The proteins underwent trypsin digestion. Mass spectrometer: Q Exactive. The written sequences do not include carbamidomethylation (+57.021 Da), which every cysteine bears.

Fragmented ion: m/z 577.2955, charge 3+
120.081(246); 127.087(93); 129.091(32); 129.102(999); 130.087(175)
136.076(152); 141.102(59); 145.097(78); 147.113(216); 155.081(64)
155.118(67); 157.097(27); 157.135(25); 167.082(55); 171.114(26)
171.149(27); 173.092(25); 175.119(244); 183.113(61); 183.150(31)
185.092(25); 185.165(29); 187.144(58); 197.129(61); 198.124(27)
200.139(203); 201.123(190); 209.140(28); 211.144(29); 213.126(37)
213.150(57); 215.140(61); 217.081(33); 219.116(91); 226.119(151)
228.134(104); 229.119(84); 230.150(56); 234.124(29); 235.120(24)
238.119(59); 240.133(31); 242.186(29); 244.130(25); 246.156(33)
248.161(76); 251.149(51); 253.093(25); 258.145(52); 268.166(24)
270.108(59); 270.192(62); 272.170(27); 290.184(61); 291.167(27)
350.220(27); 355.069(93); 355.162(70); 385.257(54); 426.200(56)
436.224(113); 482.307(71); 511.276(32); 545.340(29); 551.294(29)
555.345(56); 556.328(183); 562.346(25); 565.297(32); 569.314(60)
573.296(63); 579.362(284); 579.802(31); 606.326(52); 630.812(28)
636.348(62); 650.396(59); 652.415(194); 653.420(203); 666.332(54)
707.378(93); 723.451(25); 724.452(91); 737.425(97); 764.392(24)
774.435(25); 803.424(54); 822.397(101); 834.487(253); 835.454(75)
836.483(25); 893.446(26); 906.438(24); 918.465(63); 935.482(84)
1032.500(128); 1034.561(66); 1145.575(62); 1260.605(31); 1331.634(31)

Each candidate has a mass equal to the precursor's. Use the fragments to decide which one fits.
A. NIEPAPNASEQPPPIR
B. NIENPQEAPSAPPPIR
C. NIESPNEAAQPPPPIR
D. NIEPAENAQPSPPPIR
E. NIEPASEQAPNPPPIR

B.

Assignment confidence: probable
Labelled peaks:
y5: 579.362
y8: 834.487
y1: 175.119
a2: 200.139
b2: 228.134
y7: 737.425
y4: 482.307
internal-PQE: 355.162
y10: 1034.561
y11-NH3^2: 573.296
y2-H2O: 270.192
y5^2: 290.184
y6: 650.396
internal-PQEA: 426.200
y3: 385.257